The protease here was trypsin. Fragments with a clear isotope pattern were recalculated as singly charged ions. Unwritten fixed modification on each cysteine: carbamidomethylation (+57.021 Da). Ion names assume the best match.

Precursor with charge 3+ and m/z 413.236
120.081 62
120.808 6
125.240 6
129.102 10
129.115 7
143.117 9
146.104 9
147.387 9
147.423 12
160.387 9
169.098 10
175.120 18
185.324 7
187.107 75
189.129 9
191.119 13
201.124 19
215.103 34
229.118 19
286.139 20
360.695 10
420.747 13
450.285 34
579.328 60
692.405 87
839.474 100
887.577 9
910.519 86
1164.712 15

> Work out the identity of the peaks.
{"175.120": "y1 +R", "450.285": "y3 +FK", "579.328": "y4 +E", "839.474": "y6 +FL", "910.519": "y7 +A", "229.118": "b2 +LD", "201.124": "a2", "187.107": "internal DV-CO", "215.103": "internal DV", "286.139": "internal DVA", "120.081": "immonium F", "129.115": "immonium R"}

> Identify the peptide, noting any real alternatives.
LDVAFLEFKR
Estimated confidence: 99%

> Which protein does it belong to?
Coiled-coil and C2 domain-containing protein 1-like isoform X1 (LOC113508184, A0A7E5X3I3, Trichoplusia ni), residues 662 to 671; it is shared, with other genes numbering 1.